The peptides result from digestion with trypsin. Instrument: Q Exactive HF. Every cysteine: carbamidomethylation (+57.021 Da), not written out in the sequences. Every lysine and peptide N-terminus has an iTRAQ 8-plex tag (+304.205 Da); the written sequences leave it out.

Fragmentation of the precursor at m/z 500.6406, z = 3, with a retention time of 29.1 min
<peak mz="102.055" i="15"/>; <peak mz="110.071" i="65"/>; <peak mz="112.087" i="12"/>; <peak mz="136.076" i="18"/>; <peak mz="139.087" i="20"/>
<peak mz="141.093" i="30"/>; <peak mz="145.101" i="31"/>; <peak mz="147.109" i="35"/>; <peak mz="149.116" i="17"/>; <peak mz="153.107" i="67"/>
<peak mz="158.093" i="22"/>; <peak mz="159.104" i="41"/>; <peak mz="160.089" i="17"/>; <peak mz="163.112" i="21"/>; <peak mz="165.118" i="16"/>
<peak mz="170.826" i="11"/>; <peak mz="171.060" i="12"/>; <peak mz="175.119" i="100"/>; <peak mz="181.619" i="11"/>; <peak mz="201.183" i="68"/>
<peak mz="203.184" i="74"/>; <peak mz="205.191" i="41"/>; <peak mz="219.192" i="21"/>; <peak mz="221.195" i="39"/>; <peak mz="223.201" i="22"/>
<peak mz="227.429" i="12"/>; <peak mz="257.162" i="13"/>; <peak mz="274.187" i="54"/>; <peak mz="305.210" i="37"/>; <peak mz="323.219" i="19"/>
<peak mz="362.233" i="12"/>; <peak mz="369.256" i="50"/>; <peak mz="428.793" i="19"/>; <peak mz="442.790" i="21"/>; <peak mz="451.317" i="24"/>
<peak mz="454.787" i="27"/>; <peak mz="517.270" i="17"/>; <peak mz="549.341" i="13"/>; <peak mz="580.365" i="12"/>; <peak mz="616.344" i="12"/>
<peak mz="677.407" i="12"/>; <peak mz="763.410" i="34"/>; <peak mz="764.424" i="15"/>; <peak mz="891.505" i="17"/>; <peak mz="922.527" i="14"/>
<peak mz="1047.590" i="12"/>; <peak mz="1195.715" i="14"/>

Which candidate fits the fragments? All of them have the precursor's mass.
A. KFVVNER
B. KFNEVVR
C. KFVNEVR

Answer: C
Counting the matched b and y ions gives 6 for A, 6 for B and 8 for C.

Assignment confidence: high, 99%
What each peak is: 102.055 -> imm(E), 112.087 -> imm(R-NH3), 158.093 -> y1-NH3, 175.119 -> y1, 257.162 -> y2-NH3, 274.187 -> y2, 305.210 -> tag ion, 369.256 -> b1(2+), 442.790 -> b2(2+), 517.270 -> y4, 549.341 -> b4(2+), 616.344 -> y5, 763.410 -> y6